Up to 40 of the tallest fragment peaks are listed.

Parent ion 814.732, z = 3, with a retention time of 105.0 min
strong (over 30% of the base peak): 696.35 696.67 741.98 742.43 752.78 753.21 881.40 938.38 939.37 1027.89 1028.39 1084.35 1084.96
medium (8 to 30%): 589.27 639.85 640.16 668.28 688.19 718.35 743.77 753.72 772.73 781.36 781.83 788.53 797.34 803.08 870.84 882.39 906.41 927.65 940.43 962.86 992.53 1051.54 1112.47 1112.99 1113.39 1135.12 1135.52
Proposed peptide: ETDFFTSHEALLLGYEEALTR
Confidence: high, 90%
Calculated mass: 2441.1751 Da | Bond coverage: 8 of 20 | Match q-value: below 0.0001 | Neutral mass: 2441.174 Da
Labelled peaks:
ion	m/z
y_8+	938.38
b_19++	1084.35
b_18++	1027.89
b_13++	753.21
y_8+ 13C	939.37
b_12++	696.35
y_7+	881.40
b_14++	781.83
b_5+	640.16
y_9+	1051.54
y_5+	589.27
b_11++ or y_11++	639.85
y_6+	718.35
b_13-H2O++	743.77
y_7+ 13C	882.39
b_16++	927.65

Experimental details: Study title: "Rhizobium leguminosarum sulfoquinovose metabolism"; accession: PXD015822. Species: Rhizobium cf. leguminosarum. Sample details: material: whole cell lysate; treatment: sulfoquinovose. Digestion enzyme: trypsin. Measured on LTQ Orbitrap Elite (CID). Fragment m/z values are accurate only to about 0.5.